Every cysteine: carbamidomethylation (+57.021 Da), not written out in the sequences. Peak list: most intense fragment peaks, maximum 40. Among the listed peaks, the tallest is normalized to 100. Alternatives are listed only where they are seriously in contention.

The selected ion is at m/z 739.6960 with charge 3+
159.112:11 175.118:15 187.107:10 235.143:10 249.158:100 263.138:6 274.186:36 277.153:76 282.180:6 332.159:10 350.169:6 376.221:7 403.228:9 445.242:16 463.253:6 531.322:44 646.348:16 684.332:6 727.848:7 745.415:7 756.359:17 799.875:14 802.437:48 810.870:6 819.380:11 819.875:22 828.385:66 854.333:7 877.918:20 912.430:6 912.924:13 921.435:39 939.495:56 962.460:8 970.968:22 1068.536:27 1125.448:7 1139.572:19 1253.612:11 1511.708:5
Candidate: IYVSVGSGSNNAEHGVDKEVR (confidence 0.99)
Modifications: none
Calculated mass: 2216.0822 Da
Explained intensity: 97%
Bonds covered: 19 of 20
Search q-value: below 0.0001
Protein: Glucose/sorbosone dehydrogenase-like protein (Fjoh_0422, A5FMV9)
Species: Flavobacterium johnsoniae
Precursor neutral mass: 2216.066 Da
What each peak is:
159.112 11 VS-CO internal
175.118 15 y1
187.107 10 VS internal
235.143 10 YV-CO internal
249.158 100 a2
263.138 6 YV internal
274.186 36 y2
277.153 76 b2
282.180 6 ?
332.159 10 YVS-H2O internal
350.169 6 YVS internal
376.221 7 b3
403.228 9 y3
445.242 16 b4-H2O
463.253 6 b4
531.322 44 y4
646.348 16 y5
684.332 6 y12^2+
727.848 7 y13^2+
745.415 7 y6
756.359 17 y14^2+
799.875 14 y15^2+
802.437 48 y7
810.870 6 ?
819.380 11 y16-H2O^2+
819.875 22 y16-NH3^2+
828.385 66 y16^2+
854.333 7 ?
877.918 20 y17^2+
912.430 6 y18-H2O^2+
912.924 13 y18-NH3^2+
921.435 39 y18^2+
939.495 56 y8
962.460 8 y19-NH3^2+
970.968 22 y19^2+
1068.536 27 y9
1125.448 7 ?
1139.572 19 y10
1253.612 11 y11
1511.708 5 y14

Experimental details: Sampled organism(s): Flavobacterium johnsoniae UW101. The sample: strain: UW101; material: soluble fraction; extract: SDS-PAGE gel bands, trypsin digest. Cleavage enzyme: trypsin. Data acquired on Orbitrap Fusion Lumos.